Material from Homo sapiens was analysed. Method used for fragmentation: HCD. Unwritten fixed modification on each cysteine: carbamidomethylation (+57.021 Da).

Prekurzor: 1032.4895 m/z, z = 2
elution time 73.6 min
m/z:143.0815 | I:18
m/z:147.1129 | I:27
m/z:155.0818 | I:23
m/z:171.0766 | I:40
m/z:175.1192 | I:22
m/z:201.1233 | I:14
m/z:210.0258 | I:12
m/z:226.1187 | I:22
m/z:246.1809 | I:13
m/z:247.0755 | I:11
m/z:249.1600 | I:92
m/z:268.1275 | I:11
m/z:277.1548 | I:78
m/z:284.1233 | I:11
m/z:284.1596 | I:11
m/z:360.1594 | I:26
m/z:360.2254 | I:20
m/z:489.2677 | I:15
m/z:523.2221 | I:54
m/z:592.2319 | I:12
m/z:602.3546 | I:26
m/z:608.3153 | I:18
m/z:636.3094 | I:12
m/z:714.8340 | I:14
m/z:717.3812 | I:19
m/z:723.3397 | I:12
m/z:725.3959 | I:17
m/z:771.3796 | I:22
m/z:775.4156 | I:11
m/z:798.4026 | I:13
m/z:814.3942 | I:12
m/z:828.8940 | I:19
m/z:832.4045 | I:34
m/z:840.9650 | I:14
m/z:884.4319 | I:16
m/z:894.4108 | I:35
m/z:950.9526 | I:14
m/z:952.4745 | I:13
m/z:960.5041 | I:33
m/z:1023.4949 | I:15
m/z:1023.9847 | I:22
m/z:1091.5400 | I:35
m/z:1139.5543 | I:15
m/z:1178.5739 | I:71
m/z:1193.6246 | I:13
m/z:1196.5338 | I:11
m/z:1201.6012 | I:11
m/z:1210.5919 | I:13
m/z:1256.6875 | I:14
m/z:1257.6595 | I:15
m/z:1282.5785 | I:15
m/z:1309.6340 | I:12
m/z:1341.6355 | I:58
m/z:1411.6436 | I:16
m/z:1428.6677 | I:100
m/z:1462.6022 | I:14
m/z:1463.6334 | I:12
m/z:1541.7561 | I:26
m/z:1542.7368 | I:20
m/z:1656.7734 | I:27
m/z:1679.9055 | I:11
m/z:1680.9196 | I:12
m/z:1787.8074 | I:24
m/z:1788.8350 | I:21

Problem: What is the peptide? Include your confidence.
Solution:
  YLMDLSYSMKDDLENVK: 99%

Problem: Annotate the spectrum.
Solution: y1 (147.1129); internal LS (201.1233); y2 (246.1809); internal MD (247.0755); a2 (249.1600); b2 (277.1548); internal LMD (360.1594); y3 (360.2254); y4 (489.2677); b4 (523.2221); y5 (602.3546); a5 (608.3153); b5 (636.3094); y12²⁺ (714.8340); y6 (717.3812); b6 (723.3397); y13²⁺ (771.3796); y7-H2O (814.3942); y14²⁺ (828.8940); y7 (832.4045); y15²⁺ (894.4108); y16²⁺ (950.9526); y8 (960.5041); prec-NH3²⁺ (1023.9847); y9 (1091.5400); y10 (1178.5739); y11 (1341.6355); y12-NH3 (1411.6436); y12 (1428.6677); y13 (1541.7561); y14 (1656.7734); y15 (1787.8074)